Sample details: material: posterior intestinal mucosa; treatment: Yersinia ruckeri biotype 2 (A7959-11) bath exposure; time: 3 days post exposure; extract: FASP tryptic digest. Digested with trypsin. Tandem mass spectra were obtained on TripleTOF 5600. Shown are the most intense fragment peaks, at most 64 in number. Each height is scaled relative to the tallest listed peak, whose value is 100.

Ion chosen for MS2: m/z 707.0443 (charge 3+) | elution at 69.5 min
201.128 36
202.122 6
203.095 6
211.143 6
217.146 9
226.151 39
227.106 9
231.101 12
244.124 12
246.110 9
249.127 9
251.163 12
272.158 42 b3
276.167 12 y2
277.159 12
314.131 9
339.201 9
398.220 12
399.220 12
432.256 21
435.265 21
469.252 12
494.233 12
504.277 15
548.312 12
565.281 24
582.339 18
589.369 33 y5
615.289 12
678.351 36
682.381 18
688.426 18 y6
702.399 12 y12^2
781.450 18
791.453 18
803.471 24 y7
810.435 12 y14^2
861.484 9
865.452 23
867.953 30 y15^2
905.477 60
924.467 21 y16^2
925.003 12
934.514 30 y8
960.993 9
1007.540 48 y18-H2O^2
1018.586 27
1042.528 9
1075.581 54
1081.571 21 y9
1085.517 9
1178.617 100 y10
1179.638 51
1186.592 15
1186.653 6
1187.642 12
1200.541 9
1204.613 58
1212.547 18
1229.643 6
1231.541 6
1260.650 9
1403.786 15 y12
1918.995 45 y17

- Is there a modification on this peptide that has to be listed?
  No modification to report.

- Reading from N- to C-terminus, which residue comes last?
  Arginine (R)

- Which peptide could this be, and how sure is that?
  1. SIALDSEPKPFMDVSIITR: confident, 99%

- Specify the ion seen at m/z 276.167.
  The ion observed at m/z 276.167 is y2. It represents the last 2 residues (TR), charge 1+.

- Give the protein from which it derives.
  Vacuolar protein sorting-associated protein 13C (A0A8K9URJ3), residues 3122 to 3140 (shared; other genes: 15).

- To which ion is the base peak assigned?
  At m/z 1178.617: y10, corresponding to the last 10 residues (PFMDVSIITR), charge 1+.